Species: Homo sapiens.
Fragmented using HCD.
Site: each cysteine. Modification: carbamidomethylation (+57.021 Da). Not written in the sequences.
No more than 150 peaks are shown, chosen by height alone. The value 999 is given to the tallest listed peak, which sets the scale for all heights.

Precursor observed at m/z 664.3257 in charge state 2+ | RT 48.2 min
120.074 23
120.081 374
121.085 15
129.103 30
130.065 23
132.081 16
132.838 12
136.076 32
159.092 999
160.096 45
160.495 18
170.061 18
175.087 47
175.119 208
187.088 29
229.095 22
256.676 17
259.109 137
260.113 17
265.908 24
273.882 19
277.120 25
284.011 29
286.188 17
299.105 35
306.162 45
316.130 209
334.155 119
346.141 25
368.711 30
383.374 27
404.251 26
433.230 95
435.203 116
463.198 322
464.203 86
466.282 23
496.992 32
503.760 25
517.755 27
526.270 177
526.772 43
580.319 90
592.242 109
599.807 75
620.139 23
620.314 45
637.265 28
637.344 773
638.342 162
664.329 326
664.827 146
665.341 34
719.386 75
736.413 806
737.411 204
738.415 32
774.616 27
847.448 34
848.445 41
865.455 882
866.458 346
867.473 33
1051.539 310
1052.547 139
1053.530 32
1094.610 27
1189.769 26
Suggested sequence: [Acetyl]-SFWEVGNYKR
Estimated confidence: 0.99
Lower-ranked matches: none
Elemental formula: C62H86N16O17
Monoisotopic mass: 1326.6357 Da
Precursor mass error: +0.9 ppm
Explained intensity: 91%
Bonds covered: 8 of 9
Observed mass: 1326.637 Da
Stretches of unproven order: Y8-K9
Annotation:
120.081: imm F
121.085: imm F isotope
136.076: imm Y
159.092: imm W
160.096: imm W isotope
175.119: y1
259.109: b2-H2O
260.113: b2-H2O isotope
277.120: b2
286.188: y2-NH3
306.162: FW-CO internal
316.130: WE internal
334.155: FW internal
368.711: y6++
433.230: y7++
435.203: a3
463.198: b3
464.203: b3 isotope
466.282: y3
517.755: y8-NH3++
526.270: y8++
526.772: y8++ isotope
580.319: y4
592.242: b4
599.807: y9++
620.314: y5-NH3
637.344: y5
638.342: y5 isotope
664.329: prec++
664.827: prec++ isotope
719.386: y6-NH3
736.413: y6
737.411: y6 isotope
738.415: y6 2nd isotope
847.448: y7-H2O
865.455: y7
866.458: y7 isotope
1051.539: y8
1052.547: y8 isotope